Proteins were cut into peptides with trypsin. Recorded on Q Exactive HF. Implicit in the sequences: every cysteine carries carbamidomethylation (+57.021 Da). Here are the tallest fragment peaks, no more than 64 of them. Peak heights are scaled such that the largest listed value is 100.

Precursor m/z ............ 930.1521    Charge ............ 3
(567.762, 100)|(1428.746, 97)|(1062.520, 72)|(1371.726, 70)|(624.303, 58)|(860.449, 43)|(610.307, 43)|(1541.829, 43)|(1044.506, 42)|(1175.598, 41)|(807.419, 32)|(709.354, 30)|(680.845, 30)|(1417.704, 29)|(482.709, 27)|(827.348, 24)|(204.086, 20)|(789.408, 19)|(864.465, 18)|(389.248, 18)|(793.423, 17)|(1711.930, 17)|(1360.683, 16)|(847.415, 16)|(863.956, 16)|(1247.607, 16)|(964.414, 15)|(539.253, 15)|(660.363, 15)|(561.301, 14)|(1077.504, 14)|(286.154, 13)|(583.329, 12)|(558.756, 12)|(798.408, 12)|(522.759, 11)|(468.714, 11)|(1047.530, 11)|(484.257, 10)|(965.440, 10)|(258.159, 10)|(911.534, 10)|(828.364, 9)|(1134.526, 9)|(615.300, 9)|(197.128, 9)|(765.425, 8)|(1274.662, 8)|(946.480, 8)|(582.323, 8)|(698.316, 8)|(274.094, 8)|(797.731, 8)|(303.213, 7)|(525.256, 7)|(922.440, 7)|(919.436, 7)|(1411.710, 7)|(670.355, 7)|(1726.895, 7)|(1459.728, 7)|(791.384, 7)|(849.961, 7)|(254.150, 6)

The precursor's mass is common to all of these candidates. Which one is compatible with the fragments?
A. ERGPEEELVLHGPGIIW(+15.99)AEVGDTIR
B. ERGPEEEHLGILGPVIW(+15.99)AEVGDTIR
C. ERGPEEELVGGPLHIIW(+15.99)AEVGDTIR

Answer B: ERGPEEEHLGILGPVIW(+15.99)AEVGDTIR. Matched b and y ions by option: 13 for A, 30 for B and 13 for C.

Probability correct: 90%
Interpreted peaks:
389.248,y3
561.301,y5
660.363,y6
789.408,y7
860.449,y8
1062.520,y9
1175.598,y10
1274.662,y11
1371.726,y12
1428.746,y13
1541.829,y14
1711.930,y16
286.154,b2
698.316,b6
827.348,b7
964.414,b8
482.709,b8++
1077.504,b9
539.253,b9++
1134.526,b10
567.762,b10++
1247.607,b11
624.303,b11++
1360.683,b12
680.845,b12++
1417.704,b13
709.354,b13++
807.419,b15++
1726.895,b16
863.956,b16++
1044.506,y9-H2O
522.759,y9-H2O++
1411.710,y13-NH3
558.756,b10-H2O++
615.300,b11-H2O++
798.408,b15-H2O++
258.159,a2
197.128,internal PV
254.150,internal GPV
864.465,b16++ 13C